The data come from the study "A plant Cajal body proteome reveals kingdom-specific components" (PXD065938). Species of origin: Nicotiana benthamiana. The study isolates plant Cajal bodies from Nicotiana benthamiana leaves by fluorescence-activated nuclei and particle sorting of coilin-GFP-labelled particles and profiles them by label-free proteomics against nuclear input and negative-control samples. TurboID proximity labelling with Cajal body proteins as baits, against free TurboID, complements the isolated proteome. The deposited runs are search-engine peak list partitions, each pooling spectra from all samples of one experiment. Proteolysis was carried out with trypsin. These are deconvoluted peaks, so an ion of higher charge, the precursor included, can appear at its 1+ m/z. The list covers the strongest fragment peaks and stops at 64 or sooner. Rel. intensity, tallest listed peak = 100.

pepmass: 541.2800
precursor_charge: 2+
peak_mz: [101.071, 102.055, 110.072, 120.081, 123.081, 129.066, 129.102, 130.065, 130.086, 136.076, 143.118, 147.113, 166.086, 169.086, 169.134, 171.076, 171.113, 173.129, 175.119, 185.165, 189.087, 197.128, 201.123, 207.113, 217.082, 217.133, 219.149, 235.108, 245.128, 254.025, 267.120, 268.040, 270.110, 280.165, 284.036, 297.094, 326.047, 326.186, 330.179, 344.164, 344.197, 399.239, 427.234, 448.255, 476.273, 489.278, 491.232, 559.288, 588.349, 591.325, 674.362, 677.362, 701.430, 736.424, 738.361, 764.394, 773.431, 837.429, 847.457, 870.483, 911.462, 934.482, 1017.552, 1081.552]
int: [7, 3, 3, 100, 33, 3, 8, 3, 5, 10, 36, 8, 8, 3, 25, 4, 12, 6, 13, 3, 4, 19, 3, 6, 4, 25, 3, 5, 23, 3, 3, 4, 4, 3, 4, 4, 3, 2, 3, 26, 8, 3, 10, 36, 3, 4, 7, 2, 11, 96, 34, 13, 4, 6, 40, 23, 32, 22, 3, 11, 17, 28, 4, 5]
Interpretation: FPVM[+15.9949]PFTAR, probability 99%
Modified residues: oxidation on M4
Elemental formula: C51H76N12O12S
Calculated mass: 1080.5426 Da
Mass error: +2.6 ppm
Explained intensity: 61%
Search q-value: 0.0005
Labelled peaks: 120.081 = imm(F), 169.134 = int. PV-CO, 175.119 = y1, 197.128 = int. PV, 217.133 = a2, 245.128 = b2, 326.186 = b3-H2O, 330.179 = y3-NH3, 344.164 = int. PVM[+15.9949], 344.197 = b3, 427.234 = b4-CH4SO, 491.232 = b4, 591.325 = y5, 674.362 = y6-CH4SO, 738.361 = y6, 773.431 = y7-CH4SO, 837.429 = y7, 870.483 = y8-CH4SO, 934.482 = y8, 1081.552 = parent